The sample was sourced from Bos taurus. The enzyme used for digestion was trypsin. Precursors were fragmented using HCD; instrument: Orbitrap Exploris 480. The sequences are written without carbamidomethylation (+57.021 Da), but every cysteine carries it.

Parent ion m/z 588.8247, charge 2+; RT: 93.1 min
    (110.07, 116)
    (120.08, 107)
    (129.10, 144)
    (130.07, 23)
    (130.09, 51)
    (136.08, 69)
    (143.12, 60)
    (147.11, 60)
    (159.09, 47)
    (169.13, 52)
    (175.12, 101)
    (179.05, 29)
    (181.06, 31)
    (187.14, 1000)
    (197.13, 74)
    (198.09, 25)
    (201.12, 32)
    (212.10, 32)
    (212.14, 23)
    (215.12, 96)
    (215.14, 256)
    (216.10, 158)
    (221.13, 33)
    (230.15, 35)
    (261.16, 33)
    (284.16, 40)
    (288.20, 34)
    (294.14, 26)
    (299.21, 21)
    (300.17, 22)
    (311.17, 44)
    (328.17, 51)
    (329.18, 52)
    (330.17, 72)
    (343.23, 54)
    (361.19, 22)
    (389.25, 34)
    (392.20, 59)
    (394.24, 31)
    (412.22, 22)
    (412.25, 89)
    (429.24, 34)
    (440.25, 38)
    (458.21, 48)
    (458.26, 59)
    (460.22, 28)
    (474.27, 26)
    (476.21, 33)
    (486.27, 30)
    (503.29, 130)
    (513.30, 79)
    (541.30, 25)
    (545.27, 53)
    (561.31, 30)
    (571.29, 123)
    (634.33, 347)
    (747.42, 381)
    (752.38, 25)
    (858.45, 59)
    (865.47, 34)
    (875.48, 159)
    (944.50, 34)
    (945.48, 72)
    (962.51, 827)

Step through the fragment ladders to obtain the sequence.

The precursor ion (m/z 588.8247, charge 2+) has a neutral mass of 1175.635 Da.

For the y series, read from the C-terminus and start from water plus a proton (19.018):
y1 175.12: +156.10 = R
y2 288.20: +113.08 = L/I
y3 389.25: +101.05 = T
y4 503.29: +114.04 = N
y5 634.33: +131.04 = M
y6 747.42: +113.09 = L/I
y7 875.48: +128.06 = Q
y8 962.51: +87.03 = S
From the final y ion to the whole peptide (MH+): 214.13 = possibly L/I + T (order not shown)

From these steps alone: <gap 214.13>SQLMNTLR. Each L may be isoleucine.

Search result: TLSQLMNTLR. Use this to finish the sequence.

The gap of 214.13 is TL, calculated 214.132.
The peptide's calculated mass is 1175.633 Da.

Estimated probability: 99%
Annotation: 175.12 is y1; 187.14 is a2; 197.13 is b2-H2O; 198.09 is internal SQ-H2O; 201.12 is internal LS; 215.14 is b2; 216.10 is internal SQ; 284.16 is b3-H2O; 288.20 is y2; 311.17 is internal LSQ-H2O; 329.18 is internal LSQ; 389.25 is y3; 412.22 is b4-H2O; 429.24 is y7-H2O++; 460.22 is internal SQLM; 486.27 is y4-NH3; 503.29 is y4; 634.33 is y5; 747.42 is y6; 858.45 is y7-NH3; 875.48 is y7; 944.50 is y8-H2O; 945.48 is y8-NH3; 962.51 is y8